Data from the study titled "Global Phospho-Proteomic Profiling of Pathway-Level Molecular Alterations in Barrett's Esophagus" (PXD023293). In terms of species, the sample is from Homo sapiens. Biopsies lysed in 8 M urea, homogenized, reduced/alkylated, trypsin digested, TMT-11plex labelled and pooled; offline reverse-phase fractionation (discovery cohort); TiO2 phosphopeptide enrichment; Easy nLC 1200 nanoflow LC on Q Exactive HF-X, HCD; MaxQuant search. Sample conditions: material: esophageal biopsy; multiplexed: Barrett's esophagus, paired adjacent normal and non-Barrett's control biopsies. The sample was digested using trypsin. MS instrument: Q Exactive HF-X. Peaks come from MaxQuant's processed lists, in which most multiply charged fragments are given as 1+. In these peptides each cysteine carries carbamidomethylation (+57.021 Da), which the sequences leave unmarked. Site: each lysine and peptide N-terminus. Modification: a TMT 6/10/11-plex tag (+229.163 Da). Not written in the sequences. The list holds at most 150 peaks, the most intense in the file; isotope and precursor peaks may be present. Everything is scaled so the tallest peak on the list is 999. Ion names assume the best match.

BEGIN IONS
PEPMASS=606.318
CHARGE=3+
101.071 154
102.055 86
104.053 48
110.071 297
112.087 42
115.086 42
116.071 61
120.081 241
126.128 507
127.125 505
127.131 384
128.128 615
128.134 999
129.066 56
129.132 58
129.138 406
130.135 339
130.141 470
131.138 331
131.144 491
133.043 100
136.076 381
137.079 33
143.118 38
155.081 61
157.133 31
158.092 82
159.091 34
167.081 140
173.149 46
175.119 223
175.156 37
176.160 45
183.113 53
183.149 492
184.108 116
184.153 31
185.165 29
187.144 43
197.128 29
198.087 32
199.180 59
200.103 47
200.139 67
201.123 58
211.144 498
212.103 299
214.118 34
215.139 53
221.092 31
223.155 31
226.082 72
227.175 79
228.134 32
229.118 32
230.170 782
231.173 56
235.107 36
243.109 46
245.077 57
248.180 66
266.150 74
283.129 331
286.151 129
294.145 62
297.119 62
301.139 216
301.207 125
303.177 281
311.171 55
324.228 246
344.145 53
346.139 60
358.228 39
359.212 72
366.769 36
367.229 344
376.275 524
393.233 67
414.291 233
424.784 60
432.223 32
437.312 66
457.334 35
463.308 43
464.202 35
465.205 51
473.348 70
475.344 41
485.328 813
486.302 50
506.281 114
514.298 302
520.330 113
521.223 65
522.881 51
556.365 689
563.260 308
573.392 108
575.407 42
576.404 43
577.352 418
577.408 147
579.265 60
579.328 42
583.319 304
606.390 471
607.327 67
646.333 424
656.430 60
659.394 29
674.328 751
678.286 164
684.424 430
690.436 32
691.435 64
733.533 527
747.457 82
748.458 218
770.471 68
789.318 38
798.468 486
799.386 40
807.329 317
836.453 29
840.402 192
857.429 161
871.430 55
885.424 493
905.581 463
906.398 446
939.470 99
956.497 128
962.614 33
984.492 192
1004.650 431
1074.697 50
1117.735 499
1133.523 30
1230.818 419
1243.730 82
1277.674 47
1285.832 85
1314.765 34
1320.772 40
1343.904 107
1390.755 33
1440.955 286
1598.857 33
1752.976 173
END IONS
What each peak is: 175.119 (y(1)), 303.177 (y(2)), 432.223 (y(3)), 563.260 (y(4)), 678.286 (y(5)), 807.329 (y(6)), 906.398 (y(7)), 1133.523 (y(9)), 301.207 (b(1)), 414.291 (b(2)), 485.328 (b(3)), 556.365 (b(4)), 684.424 (b(5)), 798.468 (b(6)), 158.092 (y(1)-NH3), 286.151 (y(2)-NH3), 789.318 (y(6)-H2O), 457.334 (a(3)), 656.430 (a(5)), 770.471 (a(6)), 344.145 (internal-VED), 101.071 (Imm-Q), 102.055 (Imm-E), 104.053 (Imm-M), 112.087 (Imm-R-NH3), 230.170 (intact tag), 126.128 (reporter ion), 127.125 (reporter ion), 127.131 (reporter ion), 128.128 (reporter ion), 128.134 (reporter ion), 129.132 (reporter ion), 129.138 (reporter ion), 130.135 (reporter ion), 130.141 (reporter ion), 131.138 (reporter ion), 131.144 (reporter ion), 231.173 (intact tag isotope)
Best match: ALAAQNIVEDMEQR [secure]
Theoretical neutral mass: 1815.9352 Da; Backbone bonds with an ion: 13 of 13; Organism: Homo sapiens